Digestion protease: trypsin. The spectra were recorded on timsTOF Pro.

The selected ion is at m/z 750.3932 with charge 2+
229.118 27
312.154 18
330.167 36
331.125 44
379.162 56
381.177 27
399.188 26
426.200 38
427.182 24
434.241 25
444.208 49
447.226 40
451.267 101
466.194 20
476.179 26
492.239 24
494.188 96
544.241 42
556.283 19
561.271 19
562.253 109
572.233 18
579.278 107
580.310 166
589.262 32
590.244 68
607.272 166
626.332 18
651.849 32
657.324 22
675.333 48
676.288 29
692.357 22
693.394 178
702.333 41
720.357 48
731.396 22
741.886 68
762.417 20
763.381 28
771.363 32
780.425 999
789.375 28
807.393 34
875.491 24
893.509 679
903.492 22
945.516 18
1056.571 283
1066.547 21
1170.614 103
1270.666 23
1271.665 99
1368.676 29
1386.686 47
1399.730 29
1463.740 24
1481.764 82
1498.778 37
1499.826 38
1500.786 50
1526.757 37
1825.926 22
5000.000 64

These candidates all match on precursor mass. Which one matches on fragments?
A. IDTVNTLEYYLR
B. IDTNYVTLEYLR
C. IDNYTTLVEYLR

The answer is IDTNYVTLEYLR, option B.

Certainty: almost certain
Fragment annotation: 451.27 is y3 +YLR, 580.31 is y4 +E, 693.39 is y5 +L, 893.51 is y7 +VT, 1056.57 is y8 +Y, 1170.61 is y9 +N, 1271.67 is y10 +T, 1386.69 is y11 +D, 229.12 is b2 +ID, 330.17 is b3 +T, 444.21 is b4 +N, 607.27 is b5 +Y, 807.39 is b7 +VT, 434.24 is y3-NH3, 875.49 is y7-H2O, 1368.68 is y11-H2O, 312.15 is b3-H2O, 426.20 is b4-H2O, 427.18 is b4-NH3, 589.26 is b5-H2O, 590.24 is b5-NH3, 789.38 is b7-H2O, 579.28 is a5, 741.89 is parent-NH3 2+, 331.13 is DTN internal, 379.16 is TNY internal, 494.19 is DTNY internal